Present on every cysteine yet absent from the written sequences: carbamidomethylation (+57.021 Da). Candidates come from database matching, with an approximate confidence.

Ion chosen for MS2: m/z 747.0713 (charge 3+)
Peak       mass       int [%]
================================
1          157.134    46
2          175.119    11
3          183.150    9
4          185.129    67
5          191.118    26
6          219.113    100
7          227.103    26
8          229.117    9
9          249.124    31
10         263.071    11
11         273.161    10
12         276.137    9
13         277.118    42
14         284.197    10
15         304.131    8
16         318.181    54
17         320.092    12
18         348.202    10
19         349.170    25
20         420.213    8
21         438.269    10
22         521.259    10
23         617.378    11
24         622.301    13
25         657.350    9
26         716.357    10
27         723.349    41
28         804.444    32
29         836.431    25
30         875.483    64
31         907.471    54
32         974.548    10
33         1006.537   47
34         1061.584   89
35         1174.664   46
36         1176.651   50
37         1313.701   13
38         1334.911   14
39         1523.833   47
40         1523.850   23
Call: LALDM[Oxidation]GVPIHGIVALTTTASDK - 0.99
Molecular formula: C98H167N25O32S
Precursor mass error: -0.4 ppm
Bonds covered: 12 of 21
Marked peaks:
157.134: a2
185.129: b2
284.197: internal IVA
304.131: internal M[Oxidation]GV
320.092: internal DM[Oxidation]G
348.202: internal PIH
349.170: y3
420.213: y4
521.259: y5
617.378: internal PIHGIV
622.301: y6
657.350: y13++
716.357: b7
723.349: y7
836.431: y8
907.471: y9
1006.537: y10
1176.651: y12
1313.701: y13
1523.850: y15

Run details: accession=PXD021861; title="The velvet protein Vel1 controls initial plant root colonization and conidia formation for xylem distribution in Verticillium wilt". The sample derives from Verticillium dahliae JR2. The sample: strain: JR2; material: mycelium; medium: potato dextrose medium; time: 72 h growth; extract: GFP-Trap affinity pull-down. Digestion was done with trypsin. Measured on Q Exactive HF. Fragment m/z values are singly charged equivalents where a charge could be assigned, and as recorded otherwise.